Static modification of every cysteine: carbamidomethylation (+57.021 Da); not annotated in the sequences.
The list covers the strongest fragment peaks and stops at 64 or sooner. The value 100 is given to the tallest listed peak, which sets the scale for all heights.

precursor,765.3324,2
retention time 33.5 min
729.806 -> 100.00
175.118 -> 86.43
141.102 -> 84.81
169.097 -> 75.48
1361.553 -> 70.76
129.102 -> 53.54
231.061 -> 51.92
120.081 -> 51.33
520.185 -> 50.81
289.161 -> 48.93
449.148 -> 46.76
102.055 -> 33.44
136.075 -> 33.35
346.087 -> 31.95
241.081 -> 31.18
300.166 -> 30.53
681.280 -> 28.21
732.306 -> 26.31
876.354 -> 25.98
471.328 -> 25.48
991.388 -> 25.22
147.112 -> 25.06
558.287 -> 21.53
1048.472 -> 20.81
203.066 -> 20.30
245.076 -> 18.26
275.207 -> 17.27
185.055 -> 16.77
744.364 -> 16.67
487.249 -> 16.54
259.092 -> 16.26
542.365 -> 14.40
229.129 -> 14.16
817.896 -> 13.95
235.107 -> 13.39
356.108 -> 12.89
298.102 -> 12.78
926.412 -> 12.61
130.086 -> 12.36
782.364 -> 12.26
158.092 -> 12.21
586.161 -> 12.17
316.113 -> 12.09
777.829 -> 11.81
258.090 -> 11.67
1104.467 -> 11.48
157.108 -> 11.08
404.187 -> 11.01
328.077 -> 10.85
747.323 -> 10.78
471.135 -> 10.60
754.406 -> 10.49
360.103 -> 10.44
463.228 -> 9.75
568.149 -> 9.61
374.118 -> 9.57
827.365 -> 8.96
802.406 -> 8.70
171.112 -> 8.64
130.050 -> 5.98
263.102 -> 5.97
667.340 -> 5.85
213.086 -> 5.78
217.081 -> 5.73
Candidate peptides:
* APPCLDGSPCAN[+0.9840]GGR (0.90)
PTMs: deamidation on N12 | Elemental formula: C60H96N20O23S2 | Theoretical neutral mass: 1528.6399 Da | Intensity explained: 40% | From protein: Neurogenic locus notch homolog protein 3 (NOTCH3, Q9UM47) | Precursor neutral mass: 1528.650 Da
Interpreted peaks:
mz,ion
141.102,a2
157.108,y1-H2O
158.092,y1-NH3
169.097,b2
175.118,y1
289.161,y3
404.187,y4
681.280,y13++
729.806,y14++
732.306,y7
876.354,y9
991.388,y10
1104.467,y11
1361.553,y13

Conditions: Species sampled: Homo sapiens. Conditions of this sample: method: strong cation exchange fractionation; extract: strong cation exchange peptide fraction; fraction: SCX fraction 2. Fragmentation was carried out by HCD.